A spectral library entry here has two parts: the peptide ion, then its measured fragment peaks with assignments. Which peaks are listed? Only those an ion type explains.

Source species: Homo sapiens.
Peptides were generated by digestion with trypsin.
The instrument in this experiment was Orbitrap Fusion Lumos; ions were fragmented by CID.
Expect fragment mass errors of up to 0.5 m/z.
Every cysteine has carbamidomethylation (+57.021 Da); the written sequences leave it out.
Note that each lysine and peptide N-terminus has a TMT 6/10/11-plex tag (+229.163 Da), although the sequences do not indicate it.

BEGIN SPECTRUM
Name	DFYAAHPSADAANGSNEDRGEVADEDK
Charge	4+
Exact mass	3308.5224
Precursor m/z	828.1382
mz | Abundance % | annotation
--- | --- | ---
793.0 | 100 | y21^3
797.5 | 89 | b5
1003.8 | 63 | y17^2
934.6 | 62 | b6
1188.6 | 60 | y21^2
932.9 | 36 | y15^2
653.0 | 35 | b10^2
798.5 | 33 | b5 M+1
1140.4 | 32 | y20^2
467.9 | 32 | b6^2
875.8 | 26 | y14^2
935.5 | 26 | b6 M+1
1096.8 | 25 | y19^2
620.5 | 25 | y3
979.2 | 25 | b26^3
897.8 | 24 | b24^3
726.5 | 24 | b4
624.6 | 23 | y9^2
376.4 | 22 | y1
688.6 | 19 | b11^2
967.9 | 19 | y16^2
906.6 | 18 | a6
724.1 | 16 | b12^2
682.1 | 13 | y10^2
1061.0 | 12 | y18^2
781.2 | 11 | b13^2
1032.2 | 11 | b18^2
806.5 | 11 | y5
735.4 | 10 | y4
727.4 | 10 | b4 M+1
560.0 | 9 | b8^2
655.5 | 7 | b3
847.2 | 6 | y13^2
491.3 | 6 | y2
905.5 | 6 | y6
621.4 | 5 | y3 M+1
736.4 | 5 | y4 M+1
769.5 | 5 | a5
END SPECTRUM
Conf.: 99%

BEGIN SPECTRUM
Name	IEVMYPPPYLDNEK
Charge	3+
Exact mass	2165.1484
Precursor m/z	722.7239
mz | Abundance % | annotation
--- | --- | ---
651.7 | 100 | y9^2
865.5 | 49 | b5
866.6 | 32 | b5 M+1
642.8 | 11 | y9-NH3^2 or y9-H2O^2
660.7 | 8 | b9^2
702.5 | 8 | b4
734.5 | 5 | y4
376.3 | 5 | y1
703.5 | 4 | b4 M+1
505.4 | 3 | y2
602.8 | 3 | y8^2
735.4 | 3 | y4 M+1
1204.7 | 2 | y8
530.6 | 2 | b7^2
619.4 | 2 | y3
1107.6 | 2 | y7
END SPECTRUM
Conf.: 99%

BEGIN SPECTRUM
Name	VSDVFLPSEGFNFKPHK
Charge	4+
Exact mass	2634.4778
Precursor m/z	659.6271
mz | Abundance % | annotation
--- | --- | ---
873.9 | 100 | y11^2
890.6 | 48 | b6
777.5 | 43 | b5
376.3 | 22 | y1
610.5 | 19 | y3
630.4 | 19 | b4
631.4 | 10 | b4 M+1
531.3 | 7 | b3
END SPECTRUM
Conf.: 99%